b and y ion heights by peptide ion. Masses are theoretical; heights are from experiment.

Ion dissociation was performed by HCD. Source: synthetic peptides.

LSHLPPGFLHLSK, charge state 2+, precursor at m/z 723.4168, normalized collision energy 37
[
147.113 6 <y1>
234.145 5 <y2>
338.182 100 <b3>
347.229 4 <y3>
449.761 4 <y8++>
451.266 9 <b4>
484.288 21 <y4>
498.287 5 <y9++>
597.372 6 <y5>
801.462 11 <y7>
849.462 8 <b8>
898.515 16 <y8>
962.546 3 <b9>
995.567 79 <y9>
1108.651 4 <y10>
]

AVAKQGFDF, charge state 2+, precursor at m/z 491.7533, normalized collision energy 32
[
166.086 63 <y1>
171.113 58 <b2>
242.150 5 <b3>
281.113 31 <y2>
370.245 5 <b4>
498.303 9 <b5>
555.325 7 <b6>
613.262 15 <y5>
702.393 7 <b7>
741.357 25 <y6>
812.394 100 <y7>
817.420 19 <b8>
911.462 3 <y8>
]

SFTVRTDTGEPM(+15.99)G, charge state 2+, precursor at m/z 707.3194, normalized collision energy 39
[
223.075 41 <y2>
235.108 12 <b2>
320.127 100 <y3>
336.155 10 <b3>
435.224 2 <b4>
591.325 6 <b5>
692.373 2 <b6>
807.400 24 <b7>
908.447 4 <b8>
965.469 13 <b9>
1094.511 49 <b10>
]

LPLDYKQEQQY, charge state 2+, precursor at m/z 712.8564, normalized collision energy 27
[
182.081 23 <y1>
211.144 51 <b2>
310.140 24 <y2>
324.228 10 <b3>
438.198 5 <y3>
439.255 21 <b4>
558.290 10 <b9++>
602.318 14 <b5>
607.788 2 <y9++>
622.320 25 <b10++>
656.314 100 <y10++>
695.299 11 <y5>
730.413 7 <b6>
823.394 17 <y6>
858.472 11 <b7>
986.458 26 <y7>
987.515 22 <b8>
1101.485 40 <y8>
1115.573 31 <b9>
1214.569 36 <y9>
1243.632 5 <b10>
1311.622 12 <y10>
]

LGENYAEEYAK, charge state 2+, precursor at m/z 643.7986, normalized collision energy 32
[
147.113 15 <y1>
171.113 38 <b2>
218.150 21 <y2>
300.155 15 <b3>
381.213 30 <y3>
414.198 8 <b4>
437.203 2 <y7++>
510.256 26 <y4>
577.262 6 <b5>
639.298 41 <y5>
648.299 1 <b6>
710.336 100 <y6>
873.399 49 <y7>
906.384 1 <b8>
987.442 45 <y8>
1116.484 17 <y9>
1173.506 67 <y10>
]